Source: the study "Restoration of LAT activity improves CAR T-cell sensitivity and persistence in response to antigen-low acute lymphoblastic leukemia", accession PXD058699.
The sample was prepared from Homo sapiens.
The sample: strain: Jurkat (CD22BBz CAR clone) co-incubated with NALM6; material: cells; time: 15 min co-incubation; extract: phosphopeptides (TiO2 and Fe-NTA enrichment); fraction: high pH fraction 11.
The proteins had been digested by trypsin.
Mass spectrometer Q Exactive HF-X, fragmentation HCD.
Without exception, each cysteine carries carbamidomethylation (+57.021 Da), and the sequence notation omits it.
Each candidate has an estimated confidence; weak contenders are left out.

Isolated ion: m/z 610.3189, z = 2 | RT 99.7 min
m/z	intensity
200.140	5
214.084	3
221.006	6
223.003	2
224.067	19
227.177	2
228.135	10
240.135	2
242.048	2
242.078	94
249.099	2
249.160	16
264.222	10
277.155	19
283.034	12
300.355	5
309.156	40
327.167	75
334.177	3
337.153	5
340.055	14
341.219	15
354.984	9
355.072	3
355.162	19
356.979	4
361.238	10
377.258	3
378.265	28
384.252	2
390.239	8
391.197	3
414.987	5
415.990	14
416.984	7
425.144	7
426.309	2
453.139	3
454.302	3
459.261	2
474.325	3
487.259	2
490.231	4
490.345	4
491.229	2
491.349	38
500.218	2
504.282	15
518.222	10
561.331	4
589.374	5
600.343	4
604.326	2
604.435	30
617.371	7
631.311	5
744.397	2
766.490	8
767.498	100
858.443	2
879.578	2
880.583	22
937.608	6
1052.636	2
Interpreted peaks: int. IN-CO at 200.140 | int. II at 227.177 | int. IN at 228.135 | b3-H3PO4 at 242.078 | int. IY-CO at 249.160 | y2 at 264.222 | int. IY at 277.155 | b2 at 283.034 | int. GIY at 334.177 | b3 at 340.055 | int. IIN at 341.219 | b4-H3PO4 at 355.162 | y3-NH3 at 361.238 | y3 at 378.265 | y6++ at 384.252 | int. IYI at 390.239 | a4 at 425.144 | b4 at 453.139 | int. IINL at 454.302 | y4-NH3 at 474.325 | y4 at 491.349 | int. YIIN at 504.282 | b5-H3PO4 at 518.222 | precursor-H3PO4++ at 561.331 | y5 at 604.435 | b6-H3PO4 at 631.311 | b7-H3PO4 at 744.397 | y6 at 767.498 | b8-H3PO4 at 858.443 | y7 at 880.583 | y8 at 937.608 | y9 at 1052.636
First choice: S(ph)DGIYIINLK(+4)
Assignment confidence: 99%
Formula: C52H83[2H]4N12O19P
Matched intensity: 67%
Bond coverage: 8 of 9
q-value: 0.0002
Order not shown by the fragments: L9-K10